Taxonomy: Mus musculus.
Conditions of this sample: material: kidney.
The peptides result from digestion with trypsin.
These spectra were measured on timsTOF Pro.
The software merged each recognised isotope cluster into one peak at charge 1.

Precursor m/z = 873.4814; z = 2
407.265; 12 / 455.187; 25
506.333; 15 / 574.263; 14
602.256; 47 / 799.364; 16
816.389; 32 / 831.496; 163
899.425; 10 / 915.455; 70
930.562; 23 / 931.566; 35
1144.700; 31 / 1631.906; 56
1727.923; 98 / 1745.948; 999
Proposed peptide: NPENFK(+86.04)VPLDVIFK
How sure: good
Molecular formula: C83H128N18O23
Monoisotopic mass: 1744.9400 Da
Precursor error: +4.7 ppm
Cleavages seen: 7 of 13
Organism: Mus musculus
Neutral mass: 1744.948 Da
Fragment matches: 407.265 [y3], 455.187 [b4], 506.333 [y4], 574.263 [a5], 602.256 [b5], 799.364 [b6-NH3], 816.389 [b6], 831.496 [y7], 915.455 [b7], 930.562 [y8], 1144.700 [y9], 1631.906 [y13], 1745.948 [p]